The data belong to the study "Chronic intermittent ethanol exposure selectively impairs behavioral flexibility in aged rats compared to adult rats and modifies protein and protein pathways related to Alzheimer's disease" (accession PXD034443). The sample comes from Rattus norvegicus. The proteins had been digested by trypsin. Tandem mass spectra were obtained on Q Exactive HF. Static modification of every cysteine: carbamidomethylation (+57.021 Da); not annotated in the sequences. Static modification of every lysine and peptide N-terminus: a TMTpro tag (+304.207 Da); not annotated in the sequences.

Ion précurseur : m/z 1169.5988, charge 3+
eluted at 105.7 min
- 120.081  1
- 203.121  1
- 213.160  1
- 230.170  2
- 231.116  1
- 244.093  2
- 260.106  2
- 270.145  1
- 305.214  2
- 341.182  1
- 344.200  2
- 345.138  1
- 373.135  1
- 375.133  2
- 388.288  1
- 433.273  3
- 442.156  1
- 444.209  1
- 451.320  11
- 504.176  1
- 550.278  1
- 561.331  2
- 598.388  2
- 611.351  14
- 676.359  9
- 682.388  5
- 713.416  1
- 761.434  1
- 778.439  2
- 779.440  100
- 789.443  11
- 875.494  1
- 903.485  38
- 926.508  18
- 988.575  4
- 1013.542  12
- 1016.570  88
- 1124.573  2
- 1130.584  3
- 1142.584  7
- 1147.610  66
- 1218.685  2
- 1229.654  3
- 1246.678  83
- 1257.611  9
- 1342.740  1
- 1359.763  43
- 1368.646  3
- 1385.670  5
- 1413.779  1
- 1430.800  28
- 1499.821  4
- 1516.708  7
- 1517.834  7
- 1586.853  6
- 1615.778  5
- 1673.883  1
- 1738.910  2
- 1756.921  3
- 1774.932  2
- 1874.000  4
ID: QQDLNIMVLASSSTVVMQDESFPACK
ID confidence: firm, 99%
Formula: C138[13C]14H250N34[15N]4O49S3 | Error: -0.2 ppm | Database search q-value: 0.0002 | Source protein: Microtubule-associated protein 1B (Map1b, P15205) | Observed mass: 3505.775 Da
Explained peaks:
- 120.081  1 (imm(F))
- 203.121  1 (internal MV-CO)
- 213.160  1 (internal VL)
- 230.170  2 (?)
- 231.116  1 (internal MV)
- 244.093  2 (internal QD)
- 260.106  2 (internal MQ)
- 270.145  1 (?)
- 305.214  2 (cleaved tag)
- 341.182  1 (?)
- 344.200  2 (internal IMV)
- 345.138  1 (?)
- 373.135  1 (internal QDE)
- 375.133  2 (internal MQD)
- 388.288  1 (?)
- 433.273  3 (b1)
- 442.156  1 (?)
- 444.209  1 (?)
- 451.320  11 (y1)
- 504.176  1 (internal MQDE)
- 550.278  1 (?)
- 561.331  2 (b2)
- 598.388  2 (?)
- 611.351  14 (y2)
- 676.359  9 (b3)
- 682.388  5 (y3)
- 713.416  1 (?)
- 761.434  1 (y4-H2O)
- 778.439  2 (?)
- 779.440  100 (y4)
- 789.443  11 (b4)
- 875.494  1 (a5)
- 903.485  38 (b5)
- 926.508  18 (y5)
- 988.575  4 (a6)
- 1013.542  12 (y6)
- 1016.570  88 (b6)
- 1124.573  2 (y7-H2O)
- 1130.584  3 (b7-NH3)
- 1142.584  7 (y7)
- 1147.610  66 (b7)
- 1218.685  2 (a8)
- 1229.654  3 (b8-NH3)
- 1246.678  83 (b8)
- 1257.611  9 (y8)
- 1342.740  1 (b9-NH3)
- 1359.763  43 (b9)
- 1368.646  3 (y9-NH3)
- 1385.670  5 (y9)
- 1413.779  1 (b10-NH3)
- 1430.800  28 (b10)
- 1499.821  4 (b11-H2O)
- 1516.708  7 (y10)
- 1517.834  7 (b11)
- 1586.853  6 (b12-H2O)
- 1615.778  5 (y11)
- 1673.883  1 (b13-H2O)
- 1738.910  2 (?)
- 1756.921  3 (?)
- 1774.932  2 (b14-H2O)
- 1874.000  4 (b15-H2O)